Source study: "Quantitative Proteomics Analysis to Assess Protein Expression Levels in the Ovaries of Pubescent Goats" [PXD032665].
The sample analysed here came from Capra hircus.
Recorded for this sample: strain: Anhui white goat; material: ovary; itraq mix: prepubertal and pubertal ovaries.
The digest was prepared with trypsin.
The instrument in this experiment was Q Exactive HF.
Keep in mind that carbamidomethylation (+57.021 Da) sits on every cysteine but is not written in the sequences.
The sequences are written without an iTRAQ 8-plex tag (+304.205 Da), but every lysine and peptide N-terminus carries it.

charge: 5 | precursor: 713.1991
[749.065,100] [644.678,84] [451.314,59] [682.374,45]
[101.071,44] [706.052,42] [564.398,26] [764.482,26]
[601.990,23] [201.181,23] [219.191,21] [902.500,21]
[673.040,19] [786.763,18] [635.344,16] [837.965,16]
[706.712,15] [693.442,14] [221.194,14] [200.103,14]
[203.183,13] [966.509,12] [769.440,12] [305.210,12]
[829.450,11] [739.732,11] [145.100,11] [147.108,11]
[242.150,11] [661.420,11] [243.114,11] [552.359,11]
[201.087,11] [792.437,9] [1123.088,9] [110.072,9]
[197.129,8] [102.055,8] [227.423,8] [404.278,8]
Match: KLDGEASDLHEQIAELQAQIAELK
Match confidence: very high
Mods: only the fixed ones; Chemical formula: C135[13C]21H261N40[15N]3O50; Share of listed intensity explained: 74%; Bond coverage: 13 of 23; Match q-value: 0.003; Stretches of unproven order: K1-L9, A18-I20
Fragment assignments: 451.31 y1, 564.40 y2, 693.44 y3, 764.48 y4, 769.44 b9^2, 837.97 b10^2, 902.50 b11^2, 601.99 b11^3, 966.51 b12^2, 644.68 b12^3, 682.37 b13^3, 706.05 b14^3, 1123.09 b15^2, 749.07 b15^3, 786.76 b16^3, 829.45 b17^3, 200.10 internal-QA, 201.09 internal-EA, 242.15 internal-QI, 101.07 Imm-Q, 102.06 Imm-E, 110.07 Imm-H, 305.21 cleaved tag